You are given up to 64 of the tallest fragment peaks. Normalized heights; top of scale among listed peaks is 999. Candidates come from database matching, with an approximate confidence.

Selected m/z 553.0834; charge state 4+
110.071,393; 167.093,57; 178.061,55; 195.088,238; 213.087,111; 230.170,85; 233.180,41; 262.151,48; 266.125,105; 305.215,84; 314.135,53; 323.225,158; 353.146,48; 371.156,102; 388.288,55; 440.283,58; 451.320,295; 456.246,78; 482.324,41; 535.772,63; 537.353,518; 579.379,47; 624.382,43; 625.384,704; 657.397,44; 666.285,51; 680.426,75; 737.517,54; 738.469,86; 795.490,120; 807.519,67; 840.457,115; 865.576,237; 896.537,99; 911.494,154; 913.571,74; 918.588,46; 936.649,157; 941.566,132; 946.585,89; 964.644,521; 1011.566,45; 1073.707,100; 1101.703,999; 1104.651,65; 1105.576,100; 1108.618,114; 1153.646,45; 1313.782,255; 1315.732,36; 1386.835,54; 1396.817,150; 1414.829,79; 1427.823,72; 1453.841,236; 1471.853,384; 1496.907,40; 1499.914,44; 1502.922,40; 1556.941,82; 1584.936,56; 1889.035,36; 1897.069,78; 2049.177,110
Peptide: [+304.2071]-K[+304.2071]QVHPDTGISSK[+304.2071] (99%)
Molecular formula: C79[13C]21H168N20[15N]6O28 | Theoretical neutral mass: 2208.3048 Da | Mass error: -0.1 ppm | Cleavages seen: 10 of 11 | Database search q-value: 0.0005 | Peptide ends: one end was not made by the enzyme | Residues the ladder does not order: none
Labelled peaks:
110.071,393 <immonium H>; 167.093,57 <?>; 178.061,55 <?>; 195.088,238 <?>; 213.087,111 <int PD>; 230.170,85 <?>; 233.180,41 <?>; 262.151,48 <?>; 266.125,105 <?>; 305.215,84 <cleaved tag>; 314.135,53 <int PDT>; 323.225,158 <?>; 353.146,48 <?>; 371.156,102 <int PDTG>; 388.288,55 <?>; 440.283,58 <?>; 451.320,295 <y1>; 456.246,78 <?>; 482.324,41 <?>; 535.772,63 <?>; 537.353,518 <?>; 579.379,47 <?>; 624.382,43 <?>; 625.384,704 <y3>; 657.397,44 <b6²⁺>; 666.285,51 <?>; 680.426,75 <?>; 737.517,54 <b1>; 738.469,86 <y4>; 795.490,120 <y5>; 807.519,67 <?>; 840.457,115 <?>; 865.576,237 <b2>; 896.537,99 <y6>; 911.494,154 <?>; 913.571,74 <?>; 918.588,46 <?>; 936.649,157 <a3>; 941.566,132 <?>; 946.585,89 <?>; 964.644,521 <b3>; 1011.566,45 <y7>; 1073.707,100 <a4>; 1101.703,999 <b4>; 1104.651,65 <?>; 1105.576,100 <?>; 1108.618,114 <y8>; 1153.646,45 <?>; 1313.782,255 <b6>; 1315.732,36 <?>; 1386.835,54 <a7>; 1396.817,150 <b7-H2O>; 1414.829,79 <b7>; 1427.823,72 <?>; 1453.841,236 <b8-H2O>; 1471.853,384 <b8>; 1496.907,40 <?>; 1499.914,44 <?>; 1502.922,40 <?>; 1556.941,82 <a9>; 1584.936,56 <b9>; 1889.035,36 <?>; 1897.069,78 <?>; 2049.177,110 <?>

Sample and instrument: Sampled organism(s): Rattus norvegicus. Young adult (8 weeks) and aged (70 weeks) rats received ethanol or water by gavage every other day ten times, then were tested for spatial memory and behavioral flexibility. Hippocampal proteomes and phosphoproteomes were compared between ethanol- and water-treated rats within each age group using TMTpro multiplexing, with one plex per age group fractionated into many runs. Experimental condition: material: hippocampus; time: young adult (8 weeks old at start); tmt mix: ethanol gavage and water gavage rats; fraction: 11. Protein cleavage by trypsin. Note that the instrument was Q Exactive HF.